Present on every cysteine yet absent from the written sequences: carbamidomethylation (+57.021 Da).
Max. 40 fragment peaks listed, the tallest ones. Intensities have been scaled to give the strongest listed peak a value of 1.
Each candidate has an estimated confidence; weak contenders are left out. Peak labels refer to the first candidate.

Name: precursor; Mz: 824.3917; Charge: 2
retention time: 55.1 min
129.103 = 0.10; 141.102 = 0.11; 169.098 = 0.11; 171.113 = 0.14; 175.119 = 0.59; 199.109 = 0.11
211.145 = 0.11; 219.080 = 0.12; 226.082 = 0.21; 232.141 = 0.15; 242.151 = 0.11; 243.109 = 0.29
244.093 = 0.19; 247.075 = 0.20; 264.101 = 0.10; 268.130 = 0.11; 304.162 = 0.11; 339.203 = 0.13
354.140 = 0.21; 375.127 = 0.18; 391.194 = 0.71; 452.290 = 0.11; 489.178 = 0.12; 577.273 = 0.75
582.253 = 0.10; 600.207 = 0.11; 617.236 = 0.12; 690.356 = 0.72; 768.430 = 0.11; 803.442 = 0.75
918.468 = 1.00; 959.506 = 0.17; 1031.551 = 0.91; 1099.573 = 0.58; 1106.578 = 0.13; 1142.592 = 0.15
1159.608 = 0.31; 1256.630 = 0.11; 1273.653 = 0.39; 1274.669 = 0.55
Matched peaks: {"175.119": "y1", "219.080": "a2", "242.151": "QL internal", "243.109": "QN internal", "244.093": "DQ internal", "247.075": "b2", "304.162": "y2", "391.194": "y3", "489.178": "b4", "577.273": "y4", "600.207": "b5-NH3", "617.236": "b5", "690.356": "y5", "803.442": "y6", "918.468": "y7", "1031.551": "y8", "1142.592": "y9-NH3", "1159.608": "y9", "1256.630": "y10-NH3", "1273.653": "y10"}
Proposed peptide: MDQNQLDILWSER
ID confidence: 0.99
Not ruled out: none
PTMs: none
Elemental formula: C70H110N20O24S
Share of listed intensity explained: 69%
Cleavages seen: 11 of 12
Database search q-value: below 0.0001
Precursor neutral mass: 1646.769 Da
Residues the ladder does not order: M1-D2

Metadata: In terms of species, the sample is from Streptomyces peucetius subsp. caesius. Cleavage enzyme: trypsin. Fragment spectra were generated by HCD and measured on Q Exactive HF.